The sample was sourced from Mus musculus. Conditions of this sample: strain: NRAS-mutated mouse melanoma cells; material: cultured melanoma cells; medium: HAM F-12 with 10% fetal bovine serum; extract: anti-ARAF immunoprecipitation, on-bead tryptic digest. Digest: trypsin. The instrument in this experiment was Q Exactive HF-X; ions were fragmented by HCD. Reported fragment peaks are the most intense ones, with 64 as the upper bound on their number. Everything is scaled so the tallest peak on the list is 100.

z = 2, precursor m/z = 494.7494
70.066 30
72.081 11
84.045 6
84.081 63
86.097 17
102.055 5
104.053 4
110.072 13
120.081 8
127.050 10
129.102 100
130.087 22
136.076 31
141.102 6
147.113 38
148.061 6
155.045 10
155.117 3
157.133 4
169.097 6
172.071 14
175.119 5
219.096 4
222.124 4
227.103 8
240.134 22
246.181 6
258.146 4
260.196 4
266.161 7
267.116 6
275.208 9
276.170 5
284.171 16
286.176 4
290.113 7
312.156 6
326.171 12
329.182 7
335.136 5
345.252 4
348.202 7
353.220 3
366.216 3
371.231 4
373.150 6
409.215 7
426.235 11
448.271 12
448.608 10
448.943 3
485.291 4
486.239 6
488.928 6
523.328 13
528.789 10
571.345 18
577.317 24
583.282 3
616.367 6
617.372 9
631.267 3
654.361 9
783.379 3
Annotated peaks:
K-NH3 immonium: 84.081
M immonium: 104.053
F immonium: 120.081
y1-H2O: 129.102
y1-NH3: 130.087
Y immonium: 136.076
y1: 147.113
b2-NH3: 155.045
b2: 172.071
y2: 275.208
b3: 335.136
y6(2+): 409.215
precursor-NH3(2+): 486.239
y4: 523.328
y5: 654.361
Top candidate: GNYMTFKK (prob. 98%)
Modifications: none; Elemental formula: C45H69N11O12S; Calculated mass: 987.4848 Da; Precursor mass error: -0.5 ppm; Share of listed intensity explained: 46%; Bond coverage: 5 of 7; Protein: ATP-binding cassette sub-family F member 1 (Abcf1, Q6P542); Protein positions: 523-530
Likely co-fragmented peptide: KEAPPMEKPEVVK (3+), giving y2 246.181, b2 258.146, b3 329.182, y3 345.252, b4 426.235, y5 571.345